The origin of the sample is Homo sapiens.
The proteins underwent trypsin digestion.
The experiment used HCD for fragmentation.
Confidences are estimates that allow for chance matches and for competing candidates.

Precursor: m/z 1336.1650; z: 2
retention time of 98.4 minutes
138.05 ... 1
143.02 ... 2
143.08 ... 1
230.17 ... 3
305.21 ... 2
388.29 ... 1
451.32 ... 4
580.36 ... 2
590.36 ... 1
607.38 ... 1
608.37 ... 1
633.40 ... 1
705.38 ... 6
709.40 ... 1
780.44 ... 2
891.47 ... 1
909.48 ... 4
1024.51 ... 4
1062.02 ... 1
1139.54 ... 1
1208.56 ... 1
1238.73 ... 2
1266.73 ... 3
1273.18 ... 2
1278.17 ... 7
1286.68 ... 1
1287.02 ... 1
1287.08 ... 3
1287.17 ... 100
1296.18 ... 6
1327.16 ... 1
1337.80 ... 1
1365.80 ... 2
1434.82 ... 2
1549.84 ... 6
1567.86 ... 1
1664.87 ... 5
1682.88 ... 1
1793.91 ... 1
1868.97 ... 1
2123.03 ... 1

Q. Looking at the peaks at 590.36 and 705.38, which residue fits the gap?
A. Observed difference: 115.02. Matching residue: aspartate (D). Residue mass: 115.03.

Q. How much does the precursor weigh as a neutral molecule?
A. The neutral mass is 2670.315 Da, from (m/z − 1.00728) × 2.

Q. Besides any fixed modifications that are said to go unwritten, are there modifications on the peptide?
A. Yes. Modification(s): a TMTpro tag on the N-terminus, a TMTpro tag on K4, phosphorylation on S7 and a TMTpro tag on K14.

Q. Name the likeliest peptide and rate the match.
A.
- (tmtpro)-ERDK(tmtpro)EVS(ph)DDEAEEK(tmtpro) (99%)

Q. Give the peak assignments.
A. y1 (451.32) | y2 (580.36) | y3 (709.40) | y4 (780.44) | y5 (909.48) | y6 (1024.51) | y7 (1139.54) | b2 (590.36) | b3 (705.38) | b5 (1266.73) | b6 (1365.80) | y5-H2O (891.47) | y8-H3PO4 (1208.56) | y11-H3PO4 (1868.97) | b7-H3PO4 (1434.82) | b8-H3PO4 (1549.84) | b9-H3PO4 (1664.87) | b10-H3PO4 (1793.91) | b13-H3PO4 (2123.03) | b13-H3PO4^2 (1062.02) | a5 (1238.73) | a6 (1337.80) | prec-H3PO4^2 (1287.17) | prec-H2O^2 (1327.16) | cleaved tag (305.21)